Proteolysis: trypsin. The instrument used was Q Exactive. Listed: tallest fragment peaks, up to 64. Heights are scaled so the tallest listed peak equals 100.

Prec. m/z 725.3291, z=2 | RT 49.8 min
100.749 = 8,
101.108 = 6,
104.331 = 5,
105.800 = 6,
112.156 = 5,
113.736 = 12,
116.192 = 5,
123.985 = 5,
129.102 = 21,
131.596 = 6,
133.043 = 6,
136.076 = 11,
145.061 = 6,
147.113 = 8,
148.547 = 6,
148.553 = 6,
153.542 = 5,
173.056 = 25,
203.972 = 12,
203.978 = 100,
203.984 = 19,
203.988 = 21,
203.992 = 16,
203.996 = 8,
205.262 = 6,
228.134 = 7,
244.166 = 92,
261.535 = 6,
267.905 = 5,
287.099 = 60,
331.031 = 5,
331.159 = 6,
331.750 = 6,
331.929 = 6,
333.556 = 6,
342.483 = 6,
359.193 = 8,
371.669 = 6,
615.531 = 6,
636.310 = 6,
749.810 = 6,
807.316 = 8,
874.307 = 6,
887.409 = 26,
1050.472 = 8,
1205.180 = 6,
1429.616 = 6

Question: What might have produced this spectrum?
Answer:
  DGNLYNEDGIDPK | almost certain

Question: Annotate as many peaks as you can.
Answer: 147.11 y1, 244.17 y2, 359.19 y3, 887.41 y8, 1050.47 y9, 173.06 b2, 287.10 b3, 129.10 y1-H2O, 145.06 a2, 101.11 imm. K, 136.08 imm. Y

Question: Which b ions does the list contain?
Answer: b2 and b3.

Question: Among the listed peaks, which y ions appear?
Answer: y1, y2, y3, y8 and y9.

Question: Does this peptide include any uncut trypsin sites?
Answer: Missed cleavages: none.

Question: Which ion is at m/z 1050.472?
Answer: m/z 1050.472: y9, the last 9 residues (YNEDGIDPK), charge 1+.